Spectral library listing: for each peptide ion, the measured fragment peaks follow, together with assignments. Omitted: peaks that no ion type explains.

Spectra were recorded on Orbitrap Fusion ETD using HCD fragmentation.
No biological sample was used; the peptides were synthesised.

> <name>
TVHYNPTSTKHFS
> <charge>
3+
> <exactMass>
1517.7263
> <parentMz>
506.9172
110.071 100.0% imm. H
173.128 85.4% a2
615.289 75.6% b5
706.356 66.0% y6
120.081 54.1% imm. F
659.808 40.2% y11++
440.212 33.2% y11+++
390.178 30.8% y3
136.076 30.7% imm. Y
501.248 30.6% b4
201.123 26.6% b2
338.185 26.5% b3
301.129 25.5% internal-HY
415.172 25.3% internal-HYN
625.308 25.1% b11-NH3++
619.317 19.2% y5
253.118 18.2% y2
500.913 16.7% parent-H2O+++
601.306 15.9% y5-H2O
452.730 15.5% y8++
651.312 14.9% y11-NH3++
278.113 9.4% internal-YN
285.132 9.0% internal-HF
904.450 8.9% y8
624.812 8.1% b11-H2O++
650.804 8.0% y11-H2O++
454.238 7.6% internal-STKH
807.394 7.4% y7
587.291 7.3% a5
ID confidence: high, 99%

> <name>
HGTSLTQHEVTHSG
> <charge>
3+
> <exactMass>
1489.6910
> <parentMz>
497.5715
110.071 100.0% imm. H
491.568 49.0% parent-H2O+++
596.292 28.7% b11++
587.286 27.1% b11-H2O++
725.358 18.9% b7
163.071 17.3% y2
677.325 15.9% y13++
195.088 15.1% b2
383.678 14.9% y7++
431.712 13.8% b8++
629.290 13.4% y6
766.349 13.1% y7
545.767 12.5% b10++
579.292 12.5% b6-H2O
101.071 9.8% imm. Q
300.129 8.9% y3
383.168 8.5% b4
707.347 8.0% b7-H2O
482.236 7.6% y5-H2O
668.323 6.8% y13-H2O++
374.673 6.5% y7-H2O++
290.148 6.2% b6-H2O++
478.240 6.2% b5-H2O
611.282 5.4% y6-H2O
467.225 5.3% internal-HEVT
639.808 4.7% y12-H2O++
239.113 4.5% internal-TH
401.177 4.0% y4
ID confidence: high, 99%

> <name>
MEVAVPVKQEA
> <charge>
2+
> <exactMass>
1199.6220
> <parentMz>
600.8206
671.372 100.0% y6
261.090 63.1% b2
431.196 40.1% b4
360.159 37.2% b3
233.095 22.0% a2
582.328 20.0% internal-PVKQE
475.252 18.9% y4
325.224 16.1% internal-PVK
770.440 15.7% y7
453.283 12.9% internal-PVKQ
841.484 10.6% y8
940.554 9.3% y9
197.129 8.9% internal-VP
171.113 8.3% internal-VA
104.053 8.3% imm. M
300.156 7.7% internal-EVA
169.134 7.3% internal-VP-CO
270.181 7.2% internal-VAV
399.224 7.0% internal-EVAV
502.269 6.9% a5
403.198 5.9% a4
201.087 5.6% y2-H2O
201.123 5.6% internal-EV-CO
530.261 5.3% b5
229.118 5.0% internal-EV
653.361 4.9% y6-H2O
347.157 4.4% y3
102.055 3.9% imm. E
336.191 3.7% y6++
101.071 3.7% imm. Q
329.145 2.1% y3-H2O
385.725 2.0% y7++
143.118 1.9% internal-VA-CO
ID confidence: high, 99%